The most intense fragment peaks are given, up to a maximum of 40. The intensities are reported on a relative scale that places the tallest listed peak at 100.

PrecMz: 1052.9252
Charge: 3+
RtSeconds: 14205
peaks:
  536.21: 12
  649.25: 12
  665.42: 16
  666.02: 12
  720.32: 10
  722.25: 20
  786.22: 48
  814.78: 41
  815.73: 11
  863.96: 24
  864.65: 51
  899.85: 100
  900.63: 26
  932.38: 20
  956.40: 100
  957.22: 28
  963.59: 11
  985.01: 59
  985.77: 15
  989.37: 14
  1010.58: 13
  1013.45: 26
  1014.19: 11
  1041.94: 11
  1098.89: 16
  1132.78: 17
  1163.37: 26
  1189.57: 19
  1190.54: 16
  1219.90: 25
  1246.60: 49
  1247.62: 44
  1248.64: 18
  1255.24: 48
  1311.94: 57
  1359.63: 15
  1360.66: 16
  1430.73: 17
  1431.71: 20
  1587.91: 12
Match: (+229.16)-YQK(+229.16)PVLAAIQGVALGGGLELALGC(+57.02)HY
Reliability: 0.99
Next best: n/a
Mods: a TMT 6/10/11-plex tag on the N-terminus, a TMT 6/10/11-plex tag on K3 and carbamidomethylation on C24 | Formula: C139[13C]8H236N34[15N]2O38S | Mass error: -1.1 ppm | Explained intensity: 63% | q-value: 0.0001 | Protein match: Peroxisomal bifunctional enzyme (Ehhadh, P07896) | Species: Rattus norvegicus | Observed mass: 3155.754 Da | Peptide ends: one end was not made by the enzyme | Order not shown by the fragments: Y1-A8, G17-L20, G23-Y26
Assigned peaks: 536.21 (y4); 649.25 (y5); 665.42 (b8 2+); 720.32 (y6); 722.25 (b9 2+); 786.22 (b10 2+); 814.78 (b11 2+); 863.96 (b12 2+); 899.85 (b13 2+); 956.40 (b14 2+); 985.01 (b15 2+); 1013.45 (b16 2+); 1041.94 (b17 2+ or y21 2+); 1132.78 (y10); 1189.57 (y11); 1190.54 (y11 isotope); 1246.60 (y12); 1247.62 (y12 isotope); 1255.24 (b21 2+); 1359.63 (y13); 1430.73 (y14)

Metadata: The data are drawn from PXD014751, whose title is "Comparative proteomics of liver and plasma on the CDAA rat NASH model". The sample material stems from Rattus norvegicus. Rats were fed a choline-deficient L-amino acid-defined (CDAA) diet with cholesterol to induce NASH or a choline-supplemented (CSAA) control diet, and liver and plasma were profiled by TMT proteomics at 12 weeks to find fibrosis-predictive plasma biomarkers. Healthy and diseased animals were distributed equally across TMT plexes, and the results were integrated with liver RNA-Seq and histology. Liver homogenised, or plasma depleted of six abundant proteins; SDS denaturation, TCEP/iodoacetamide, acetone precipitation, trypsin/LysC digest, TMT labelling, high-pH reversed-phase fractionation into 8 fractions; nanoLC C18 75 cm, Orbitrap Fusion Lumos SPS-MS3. Recorded for this sample: strain: Han Wistar (RjHan:WI); time: 12 weeks on diet; diet: CDAA and CSAA animals mixed in one TMT plex. Digest: trypsin. Fragmentation by CID; spectra measured on Orbitrap Fusion Lumos. Low-resolution MS/MS; allow 0.5 m/z on fragment masses.